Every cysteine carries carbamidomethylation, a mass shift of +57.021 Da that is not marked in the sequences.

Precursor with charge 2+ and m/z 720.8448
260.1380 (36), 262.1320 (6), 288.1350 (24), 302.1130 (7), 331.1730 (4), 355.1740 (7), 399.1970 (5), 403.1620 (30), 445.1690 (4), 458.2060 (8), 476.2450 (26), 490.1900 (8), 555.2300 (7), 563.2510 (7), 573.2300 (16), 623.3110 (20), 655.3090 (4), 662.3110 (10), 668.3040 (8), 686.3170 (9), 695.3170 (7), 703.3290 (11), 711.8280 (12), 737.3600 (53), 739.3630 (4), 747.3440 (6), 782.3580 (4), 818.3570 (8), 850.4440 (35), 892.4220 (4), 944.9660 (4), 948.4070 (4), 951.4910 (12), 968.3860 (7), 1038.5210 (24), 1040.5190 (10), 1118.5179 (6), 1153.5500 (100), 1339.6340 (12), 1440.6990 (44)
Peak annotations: a(2) = 260.1380; b(2) = 288.1350; internal WD = 302.1130; b(3) = 403.1620; y(4) = 476.2450; b(4) = 490.1900; b(5)-H2O = 573.2300; y(5) = 623.3110; b(6)-H2O = 686.3170; y(6) = 737.3600; y(7) = 850.4440; b(8)-NH3 = 948.4070; y(8) = 951.4910; y(9) = 1038.5210; y(10) = 1153.5500; y(11) = 1339.6340
Candidate: TWDSTINFSQNK [99%]
Modifications: none | Chemical formula: C63H93N17O22 | Theoretical neutral mass: 1439.6681 Da | Precursor error: +4.8 ppm | Precursor neutral mass: 1439.675 Da | Termini: one end was not made by the enzyme

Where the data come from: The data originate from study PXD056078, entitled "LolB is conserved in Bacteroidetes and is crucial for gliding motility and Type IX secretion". Sample species: Flavobacterium johnsoniae. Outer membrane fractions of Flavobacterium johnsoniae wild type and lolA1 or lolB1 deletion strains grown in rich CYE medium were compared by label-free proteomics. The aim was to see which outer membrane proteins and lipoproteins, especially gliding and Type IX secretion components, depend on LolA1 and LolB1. Enzyme: trypsin. MS/MS acquired on timsTOF Pro.